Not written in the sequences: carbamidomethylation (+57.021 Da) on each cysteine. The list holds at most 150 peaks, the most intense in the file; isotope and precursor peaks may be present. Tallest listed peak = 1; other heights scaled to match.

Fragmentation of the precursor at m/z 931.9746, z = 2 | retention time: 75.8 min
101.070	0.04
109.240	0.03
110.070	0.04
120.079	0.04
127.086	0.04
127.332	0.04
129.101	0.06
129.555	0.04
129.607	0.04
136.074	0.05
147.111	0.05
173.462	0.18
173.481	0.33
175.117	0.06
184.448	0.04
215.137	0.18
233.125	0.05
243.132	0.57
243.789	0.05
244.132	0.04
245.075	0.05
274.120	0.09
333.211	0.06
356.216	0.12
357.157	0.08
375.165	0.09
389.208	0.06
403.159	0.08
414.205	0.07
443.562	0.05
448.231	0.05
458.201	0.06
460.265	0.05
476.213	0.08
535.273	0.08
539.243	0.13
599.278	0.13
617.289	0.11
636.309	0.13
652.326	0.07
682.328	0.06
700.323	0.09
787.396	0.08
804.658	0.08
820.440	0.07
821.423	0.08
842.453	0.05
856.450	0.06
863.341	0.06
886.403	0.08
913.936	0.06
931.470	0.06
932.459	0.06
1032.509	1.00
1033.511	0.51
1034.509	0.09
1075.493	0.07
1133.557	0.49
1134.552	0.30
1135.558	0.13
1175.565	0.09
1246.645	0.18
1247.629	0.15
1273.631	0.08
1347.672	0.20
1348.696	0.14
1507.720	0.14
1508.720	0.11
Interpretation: IEICTLTPDAITSDSVK
Estimated confidence: very strong, 99%
Chemical formula: C79H135N19O30S
Theoretical neutral mass: 1861.9343 Da
Precursor error: +0.2 ppm
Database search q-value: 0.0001
Ions assigned: 129.101 [y1-H2O]; 147.111 [y1]; 215.137 [a2]; 243.132 [b2]; 274.120 [internal IC]; 333.211 [y3]; 356.216 [b3]; 357.157 [internal ICT-H2O]; 375.165 [internal ICT]; 403.159 [internal EIC]; 448.231 [y4]; 476.213 [internal CTLT]; 535.273 [y5]; 599.278 [b5-H2O]; 617.289 [b5]; 636.309 [y6]; 820.440 [y8]; 1032.509 [y10]; 1033.511 [y10 M+1]; 1034.509 [y10 M+2]; 1133.557 [y11]; 1134.552 [y11 M+1]; 1135.558 [y11 M+2]; 1246.645 [y12]; 1347.672 [y13]; 1507.720 [y14]; 1508.720 [y14 M+1]

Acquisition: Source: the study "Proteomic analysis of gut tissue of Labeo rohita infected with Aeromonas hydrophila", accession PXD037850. Taxon: Labeo rohita. The protease used was trypsin. Acquisition: HCD on Orbitrap Fusion.